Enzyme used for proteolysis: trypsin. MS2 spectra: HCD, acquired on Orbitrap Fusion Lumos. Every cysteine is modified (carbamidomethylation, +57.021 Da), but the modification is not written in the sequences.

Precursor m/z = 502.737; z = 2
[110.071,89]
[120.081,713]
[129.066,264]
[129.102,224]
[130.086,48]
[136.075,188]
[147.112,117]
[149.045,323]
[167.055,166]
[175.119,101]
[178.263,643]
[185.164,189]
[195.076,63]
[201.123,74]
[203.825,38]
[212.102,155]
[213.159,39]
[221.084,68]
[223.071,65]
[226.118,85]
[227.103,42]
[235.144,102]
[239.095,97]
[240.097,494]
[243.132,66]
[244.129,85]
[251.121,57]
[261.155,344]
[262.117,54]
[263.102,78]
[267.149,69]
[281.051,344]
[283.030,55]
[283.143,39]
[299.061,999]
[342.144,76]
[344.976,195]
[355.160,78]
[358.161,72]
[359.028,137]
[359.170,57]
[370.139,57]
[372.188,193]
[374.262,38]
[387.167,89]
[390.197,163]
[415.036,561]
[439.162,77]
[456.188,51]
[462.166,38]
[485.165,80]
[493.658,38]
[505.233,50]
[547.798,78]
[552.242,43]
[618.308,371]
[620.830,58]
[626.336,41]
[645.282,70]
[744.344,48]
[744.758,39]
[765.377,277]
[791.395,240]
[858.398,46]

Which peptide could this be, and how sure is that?
[Gln->pyro-Glu]-QQFDLENK
Posterior probability: 0.99

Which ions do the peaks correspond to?
147.112 -> y_1+, 261.155 -> y_2+, 390.197 -> y_3+, 618.308 -> y_5+, 765.377 -> y_6+, 240.097 -> b_2+, 387.167 -> b_3+, 129.102 -> y_1-H2O+, 130.086 -> y_1-NH3+, 244.129 -> y_2-NH3+, 372.188 -> y_3-H2O+, 223.071 -> b_2-NH3+, 370.139 -> b_3-NH3+, 485.165 -> b_4-NH3+, 212.102 -> a_2+, 359.170 -> a_3+, 358.161 -> int DLE, 120.081 -> imm. F